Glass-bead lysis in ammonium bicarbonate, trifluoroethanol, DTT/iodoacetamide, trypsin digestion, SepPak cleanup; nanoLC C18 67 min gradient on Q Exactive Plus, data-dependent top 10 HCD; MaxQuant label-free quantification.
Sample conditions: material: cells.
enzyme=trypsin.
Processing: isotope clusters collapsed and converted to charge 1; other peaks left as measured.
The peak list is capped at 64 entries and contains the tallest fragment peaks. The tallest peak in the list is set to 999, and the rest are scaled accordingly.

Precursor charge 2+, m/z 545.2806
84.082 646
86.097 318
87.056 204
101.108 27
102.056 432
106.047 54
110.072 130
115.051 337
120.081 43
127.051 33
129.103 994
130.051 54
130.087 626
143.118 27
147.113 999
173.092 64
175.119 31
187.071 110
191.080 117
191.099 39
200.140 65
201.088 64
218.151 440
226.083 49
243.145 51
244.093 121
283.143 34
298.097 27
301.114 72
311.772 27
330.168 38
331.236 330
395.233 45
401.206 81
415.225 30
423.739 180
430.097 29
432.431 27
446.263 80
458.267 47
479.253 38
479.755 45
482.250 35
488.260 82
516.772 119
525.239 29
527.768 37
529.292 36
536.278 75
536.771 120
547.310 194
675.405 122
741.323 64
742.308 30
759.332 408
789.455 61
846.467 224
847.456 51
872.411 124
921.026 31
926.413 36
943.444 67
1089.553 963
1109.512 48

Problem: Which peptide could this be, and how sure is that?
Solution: GGEGNKTDLAK
Confidence: almost certain, 99%

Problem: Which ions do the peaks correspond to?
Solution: 84.08 is immonium K-NH3, 86.10 is immonium L/I, 87.06 is a2, 101.11 is immonium K, 102.06 is immonium E, 115.05 is b2, 129.10 is y1-H2O, 130.09 is y1-NH3, 147.11 is y1, 187.07 is int GE, 200.14 is y2-H2O, 218.15 is y2, 226.08 is b3-H2O, 243.15 is int NK, 244.09 is b3, 301.11 is b4, 330.17 is int TDL, 331.24 is y3, 395.23 is y7++, 401.21 is int TDLA, 415.23 is y8-NH3++, 423.74 is y8++, 446.26 is y4, 479.25 is y9-H2O++, 479.76 is y9-NH3++, 488.26 is y9++, 516.77 is y10++, 525.24 is b6-H2O, 529.29 is y5-H2O, 536.28 is prec-H2O++, 536.77 is prec-NH3++, 547.31 is y5, 675.41 is y6, 741.32 is b8-H2O, 742.31 is b8-NH3, 759.33 is b8, 789.46 is y7, 846.47 is y8, 872.41 is b9, 926.41 is b10-NH3, 943.44 is b10, 1089.55 is prec

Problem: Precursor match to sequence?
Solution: m/z calculated: 545.2804. Resulting error: +0.4 ppm.

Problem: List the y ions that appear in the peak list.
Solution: y1, y2, y3, y4, y5, y6, y7, y8, y9 and y10.

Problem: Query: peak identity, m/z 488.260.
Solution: At m/z 488.260: y9++, corresponding to the last 9 residues (EGNKTDLAK), charge 2+.

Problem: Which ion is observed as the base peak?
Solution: The ion at m/z 147.113 is y1, corresponding to the last residue (K), charge 1+.